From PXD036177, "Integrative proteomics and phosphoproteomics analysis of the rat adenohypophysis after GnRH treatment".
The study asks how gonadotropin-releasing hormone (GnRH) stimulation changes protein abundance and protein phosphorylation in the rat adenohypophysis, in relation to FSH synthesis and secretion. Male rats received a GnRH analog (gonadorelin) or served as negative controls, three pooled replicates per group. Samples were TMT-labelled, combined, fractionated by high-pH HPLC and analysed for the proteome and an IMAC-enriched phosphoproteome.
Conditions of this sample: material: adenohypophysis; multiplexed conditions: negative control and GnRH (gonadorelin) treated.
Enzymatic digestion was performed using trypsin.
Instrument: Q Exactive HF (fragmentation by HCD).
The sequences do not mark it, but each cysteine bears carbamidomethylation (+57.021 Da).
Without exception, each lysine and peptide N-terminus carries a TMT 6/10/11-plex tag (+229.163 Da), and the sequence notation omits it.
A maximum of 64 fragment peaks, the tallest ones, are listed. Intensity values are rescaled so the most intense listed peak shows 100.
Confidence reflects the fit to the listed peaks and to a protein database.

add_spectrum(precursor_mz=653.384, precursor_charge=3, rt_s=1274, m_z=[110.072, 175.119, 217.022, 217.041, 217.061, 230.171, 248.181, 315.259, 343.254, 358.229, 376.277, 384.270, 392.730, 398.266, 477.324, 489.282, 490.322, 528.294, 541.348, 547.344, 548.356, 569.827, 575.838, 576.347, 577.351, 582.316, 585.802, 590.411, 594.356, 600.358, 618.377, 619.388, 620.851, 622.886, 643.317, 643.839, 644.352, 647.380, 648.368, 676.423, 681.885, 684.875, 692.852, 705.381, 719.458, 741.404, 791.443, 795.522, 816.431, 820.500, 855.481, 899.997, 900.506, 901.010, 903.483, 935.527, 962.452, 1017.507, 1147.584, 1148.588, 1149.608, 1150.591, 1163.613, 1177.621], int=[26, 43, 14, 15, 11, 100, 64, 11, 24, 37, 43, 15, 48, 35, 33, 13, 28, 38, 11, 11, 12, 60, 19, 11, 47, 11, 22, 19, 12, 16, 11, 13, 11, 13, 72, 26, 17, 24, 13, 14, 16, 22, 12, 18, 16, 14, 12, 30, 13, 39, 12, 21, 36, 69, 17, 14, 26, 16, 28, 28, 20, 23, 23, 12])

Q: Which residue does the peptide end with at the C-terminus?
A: Lysine (K)

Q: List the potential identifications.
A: AKHPMDTEITK (very high, 99%)

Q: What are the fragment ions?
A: 110.072 is Imm-H, 230.171 is intact tag, 376.277 is y1, 398.266 is b3^2+, 477.324 is y2, 569.827 is b6^2+, 582.316 is y8^2+, 590.411 is y3, 647.380 is prec-H2O^3+, 684.875 is b8^2+, 719.458 is y4, 741.404 is b9^2+, 795.522 is b3, 820.500 is y5, 935.527 is y6, 1163.613 is y8
Probably co-isolated: LAGESESNLR, charge 2, m/z 652.86; its peaks: 175.119 is y1, 489.282 is y4, 600.358 is b4, 816.431 is b6, 962.452 is y9, 1017.507 is b8